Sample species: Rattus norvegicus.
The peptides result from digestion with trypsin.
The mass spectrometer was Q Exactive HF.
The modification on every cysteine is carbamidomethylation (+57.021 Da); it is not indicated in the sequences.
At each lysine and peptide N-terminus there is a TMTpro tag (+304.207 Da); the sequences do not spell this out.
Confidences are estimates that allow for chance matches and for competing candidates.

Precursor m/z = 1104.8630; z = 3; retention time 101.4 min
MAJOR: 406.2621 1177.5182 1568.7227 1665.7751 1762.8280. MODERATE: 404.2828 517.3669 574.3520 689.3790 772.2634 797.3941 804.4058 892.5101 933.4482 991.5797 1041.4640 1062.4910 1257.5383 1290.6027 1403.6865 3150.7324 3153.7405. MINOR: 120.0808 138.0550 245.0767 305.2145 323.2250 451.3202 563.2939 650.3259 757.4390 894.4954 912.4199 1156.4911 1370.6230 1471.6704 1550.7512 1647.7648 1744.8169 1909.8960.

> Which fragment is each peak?
y5 = 563.2939 | y6 = 650.3259 | y7 = 797.3941 | y8 = 912.4199 | y9 = 1041.4640 | y10 = 1156.4911 | y11 = 1257.5383 | y12 = 1370.6230 | y13 = 1471.6704 | y14 = 1568.7227 | y15 = 1665.7751 | y16 = 1762.8280 | y17 = 1909.8960 | b1 = 406.2621 | b3 = 574.3520 | b4 = 689.3790 | b5 = 804.4058 | b6 = 933.4482 | b7 = 1062.4910 | b8 = 1177.5182 | b9 = 1290.6027 | b10 = 1403.6865 | b11 = 1550.7512 | y15-H2O = 1647.7648 | y16-H2O = 1744.8169 | internal-DE = 245.0767 | F immonium = 120.0808 | whole tag = 305.2145

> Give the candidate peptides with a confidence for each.
TPADDEEDILFPPPTLTDEDFSPFGSR
How sure: 0.99